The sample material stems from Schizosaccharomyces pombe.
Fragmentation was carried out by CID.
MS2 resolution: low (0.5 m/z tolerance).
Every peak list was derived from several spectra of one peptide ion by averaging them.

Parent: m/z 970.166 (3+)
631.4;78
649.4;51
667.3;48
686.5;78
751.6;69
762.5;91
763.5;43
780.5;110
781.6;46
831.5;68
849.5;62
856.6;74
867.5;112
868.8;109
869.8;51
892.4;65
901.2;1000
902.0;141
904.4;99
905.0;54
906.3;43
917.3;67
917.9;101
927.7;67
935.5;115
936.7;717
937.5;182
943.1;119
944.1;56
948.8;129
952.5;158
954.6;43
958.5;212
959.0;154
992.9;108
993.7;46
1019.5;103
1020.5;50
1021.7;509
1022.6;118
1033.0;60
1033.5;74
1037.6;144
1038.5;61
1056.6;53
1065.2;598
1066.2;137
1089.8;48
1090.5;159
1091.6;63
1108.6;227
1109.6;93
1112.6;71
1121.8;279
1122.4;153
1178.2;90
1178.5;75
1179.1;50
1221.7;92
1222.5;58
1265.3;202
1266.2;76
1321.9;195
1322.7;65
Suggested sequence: EHLSSLISGLAPSDLNAM[Oxidation]SLGLSHSLSR
Match probability: 0.99
Other possibilities: none found
PTMs: oxidation on M18; Calculated mass: 2907.4760 Da; Backbone bonds with an ion: 14 of 27; Protein match: Nucleolar protein 58 (nop58, Q9P7S7); Order not fixed by the main ion series: E1-H2, P12-D14, L15-M18, S19-L20, G21-L22, S23-R28
Peak identities: 686.5 -> y6 | 856.6 -> y8 +GL | 1056.6 -> y10 +SL | 751.6 -> y14++ | 901.2 -> y17++ +PSD | 936.7 -> y18++ +A | 992.9 -> y19++ +L | 1021.7 -> y20++ +G | 1065.2 -> y21++ +S | 1121.8 -> y22++ +I | 1178.2 -> y23++ +L | 1221.7 -> y24++ +S | 1265.3 -> y25++ +S | 1321.9 -> y26++ +L | 667.3 -> b6 | 780.5 -> b7 +I | 867.5 -> b8 +S | 1037.6 -> b10 +GL | 1108.6 -> b11 +A | 952.5 -> y9-NH3 | 649.4 -> b6-H2O | 762.5 -> b7-H2O | 849.5 -> b8-H2O | 1019.5 -> b10-H2O | 763.5 -> b7-H2O iso1 | 781.6 -> b7 iso1 | 1020.5 -> b10-H2O iso1 | 1038.5 -> b10 iso1 | 1109.6 -> b11 iso1